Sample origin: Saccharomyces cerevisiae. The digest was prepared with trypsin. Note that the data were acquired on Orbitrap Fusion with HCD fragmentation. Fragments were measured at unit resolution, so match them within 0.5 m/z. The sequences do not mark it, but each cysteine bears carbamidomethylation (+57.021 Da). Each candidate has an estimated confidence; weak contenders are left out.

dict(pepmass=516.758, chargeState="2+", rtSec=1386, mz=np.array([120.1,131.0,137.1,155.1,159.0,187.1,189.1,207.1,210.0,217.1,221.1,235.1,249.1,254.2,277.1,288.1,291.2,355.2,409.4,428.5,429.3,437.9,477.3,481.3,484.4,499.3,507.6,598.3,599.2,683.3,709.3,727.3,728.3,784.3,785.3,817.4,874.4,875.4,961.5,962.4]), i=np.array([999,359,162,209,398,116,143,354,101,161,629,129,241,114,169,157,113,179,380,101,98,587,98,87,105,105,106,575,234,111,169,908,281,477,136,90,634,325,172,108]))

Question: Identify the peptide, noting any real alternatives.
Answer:
* ASFENETVK[Label:13C(6)15N(2)] | 99%

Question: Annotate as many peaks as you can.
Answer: y1 155.1, y2 254.2, y3 355.2, y4 484.4, y5 598.3, y6 727.3, y7 874.4, y7²⁺ 437.9, y8 961.5, y8²⁺ 481.3, b2 159.0, y1-H2O 137.1, y6-H2O 709.3, b3-H2O 288.1, a2 131.0, precursor-H2O²⁺ 507.6, imm(F) 120.1, y5 isotope 599.2, y6 isotope 728.3, y7 isotope 875.4, y8 isotope 962.4

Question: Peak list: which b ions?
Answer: b2.

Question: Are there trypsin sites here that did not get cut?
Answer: Zero.

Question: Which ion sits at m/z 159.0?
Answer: The m/z 159.0 peak is b2, meaning the first 2 residues (AS), charge 1+.

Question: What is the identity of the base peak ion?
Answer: The peak at m/z 120.1 is assigned to imm(F), which represents the immonium ion of phenylalanine.